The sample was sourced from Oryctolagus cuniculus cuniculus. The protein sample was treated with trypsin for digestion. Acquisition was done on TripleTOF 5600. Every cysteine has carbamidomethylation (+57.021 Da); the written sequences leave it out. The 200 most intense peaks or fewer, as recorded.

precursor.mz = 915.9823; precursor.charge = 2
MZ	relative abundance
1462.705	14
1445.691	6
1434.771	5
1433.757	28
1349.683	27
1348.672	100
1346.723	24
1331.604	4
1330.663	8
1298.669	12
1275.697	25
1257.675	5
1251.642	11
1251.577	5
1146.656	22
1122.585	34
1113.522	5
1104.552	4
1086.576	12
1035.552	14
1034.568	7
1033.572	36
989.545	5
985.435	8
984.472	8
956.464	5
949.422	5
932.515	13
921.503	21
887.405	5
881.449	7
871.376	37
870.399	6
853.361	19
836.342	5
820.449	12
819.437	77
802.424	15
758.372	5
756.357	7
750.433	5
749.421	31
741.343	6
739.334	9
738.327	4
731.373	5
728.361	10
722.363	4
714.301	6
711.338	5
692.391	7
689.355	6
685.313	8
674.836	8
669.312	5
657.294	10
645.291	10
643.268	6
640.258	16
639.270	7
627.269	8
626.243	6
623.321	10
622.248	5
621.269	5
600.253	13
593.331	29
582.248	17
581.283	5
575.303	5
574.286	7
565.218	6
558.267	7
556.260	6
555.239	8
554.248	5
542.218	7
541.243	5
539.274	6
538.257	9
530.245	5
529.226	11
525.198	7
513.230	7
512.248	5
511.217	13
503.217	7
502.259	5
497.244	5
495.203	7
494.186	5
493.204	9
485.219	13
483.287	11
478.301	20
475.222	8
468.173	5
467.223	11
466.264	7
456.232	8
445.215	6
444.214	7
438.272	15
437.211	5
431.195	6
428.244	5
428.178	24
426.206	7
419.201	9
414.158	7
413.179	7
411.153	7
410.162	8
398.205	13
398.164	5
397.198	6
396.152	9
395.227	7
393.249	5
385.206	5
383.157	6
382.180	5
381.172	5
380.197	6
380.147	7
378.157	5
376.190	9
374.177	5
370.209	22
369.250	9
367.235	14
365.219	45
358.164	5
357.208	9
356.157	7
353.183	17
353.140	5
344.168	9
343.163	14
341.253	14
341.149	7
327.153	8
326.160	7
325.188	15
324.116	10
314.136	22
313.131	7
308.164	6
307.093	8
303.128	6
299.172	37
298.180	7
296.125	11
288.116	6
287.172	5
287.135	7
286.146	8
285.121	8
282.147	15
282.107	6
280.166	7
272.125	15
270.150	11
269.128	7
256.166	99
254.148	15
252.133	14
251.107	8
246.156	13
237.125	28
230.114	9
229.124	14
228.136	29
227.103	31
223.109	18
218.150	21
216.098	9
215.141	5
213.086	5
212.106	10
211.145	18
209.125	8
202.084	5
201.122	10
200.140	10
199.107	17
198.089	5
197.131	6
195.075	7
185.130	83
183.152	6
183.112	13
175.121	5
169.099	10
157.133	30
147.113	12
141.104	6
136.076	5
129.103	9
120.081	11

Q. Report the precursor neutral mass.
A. Subtract 1.00728 from the m/z and multiply the result by 2: 1829.950 Da.

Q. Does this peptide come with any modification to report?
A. None.

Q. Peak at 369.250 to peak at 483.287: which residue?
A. The distance between the peaks is 114.037, which fits the residue mass of asparagine (N), 114.043.

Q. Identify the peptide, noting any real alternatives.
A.
* LAALNPESNTAGVDIFAK (99%)

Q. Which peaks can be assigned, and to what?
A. 120.081 F immonium, 129.103 y1-H2O, 147.113 y1, 157.133 a2, 185.130 b2, 200.140 y2-H2O, 201.122 y2-NH3, 218.150 y2, 228.136 internal AGV, 230.114 internal TAG, 256.166 b3, 272.125 internal GVD, 285.121 internal SNT-H2O, 287.135 internal NTA, 296.125 internal PES-H2O, 299.172 internal ALN, 303.128 internal SNT, 314.136 internal PES, 325.188 internal LNP, 341.149 internal NPE, 341.253 a4, 343.163 internal AGVD, 365.219 y3, 369.250 b4, 370.209 internal AALN, 376.190 internal DIF, 385.206 internal GVDI, 428.178 internal NPES, 466.264 b5-NH3, 478.301 y4, 483.287 b5, 529.226 internal PESNT, 593.331 y5, 674.836 y13 2+, 692.391 y6, 749.421 y7, 921.503 y9, 1035.552 y10, 1104.552 y11-H2O, 1122.585 y11, 1251.642 y12, 1330.663 y13-H2O, 1348.672 y13, 1349.683 y13 isotope, 1445.691 y14-NH3, 1462.705 y14

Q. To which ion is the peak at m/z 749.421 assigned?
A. The ion y7 accounts for m/z 749.421: the last 7 residues (GVDIFAK), charge 1+.